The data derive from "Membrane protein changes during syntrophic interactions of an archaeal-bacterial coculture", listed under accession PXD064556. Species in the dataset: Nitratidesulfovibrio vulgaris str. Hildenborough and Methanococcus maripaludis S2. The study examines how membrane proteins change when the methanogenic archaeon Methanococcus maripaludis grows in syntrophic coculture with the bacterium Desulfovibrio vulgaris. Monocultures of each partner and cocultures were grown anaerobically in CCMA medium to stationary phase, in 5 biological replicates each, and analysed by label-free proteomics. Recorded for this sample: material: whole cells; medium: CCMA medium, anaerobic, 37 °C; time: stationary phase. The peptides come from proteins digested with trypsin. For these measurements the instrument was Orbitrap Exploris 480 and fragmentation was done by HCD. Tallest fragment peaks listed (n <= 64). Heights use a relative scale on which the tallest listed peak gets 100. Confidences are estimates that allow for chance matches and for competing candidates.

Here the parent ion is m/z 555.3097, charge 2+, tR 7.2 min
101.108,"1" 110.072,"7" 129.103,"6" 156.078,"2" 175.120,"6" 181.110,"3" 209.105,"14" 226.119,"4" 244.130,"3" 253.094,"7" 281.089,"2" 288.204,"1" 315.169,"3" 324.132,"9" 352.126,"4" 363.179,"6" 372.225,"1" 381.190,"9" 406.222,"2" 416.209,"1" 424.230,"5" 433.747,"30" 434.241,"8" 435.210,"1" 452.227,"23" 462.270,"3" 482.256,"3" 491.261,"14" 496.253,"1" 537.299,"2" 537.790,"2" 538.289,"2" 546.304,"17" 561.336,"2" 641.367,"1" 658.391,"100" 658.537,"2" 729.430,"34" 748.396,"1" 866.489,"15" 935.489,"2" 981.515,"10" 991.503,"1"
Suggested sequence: KDHAPVTSVR
Est. probability: 0.99
PTMs: none
Mass error: +5.3 ppm
Explained intensity: 88%
Protein match: Molybdopterin synthase catalytic subunit (DVU_2212, Q729Y5)
Location: 36-45
Species: Nitratidesulfovibrio vulgaris
Peak labels: {"658.391": "y6+", "729.430": "y7+", "433.747": "y8++", "452.227": "b4+", "546.304": "parent-H2O++", "866.489": "y8+", "209.105": "internal HA", "491.261": "y9++", "981.515": "y9+", "381.190": "b3+", "324.132": "internal DHA", "110.072": "immonium H", "253.094": "internal DH", "175.120": "y1+", "363.179": "b3-H2O+", "424.230": "a4+", "226.119": "b2-H2O+", "244.130": "b2+", "181.110": "internal HA-CO", "482.256": "y9-H2O++", "462.270": "y4+", "561.336": "y5+", "101.108": "a1+", "641.367": "y6-NH3+"}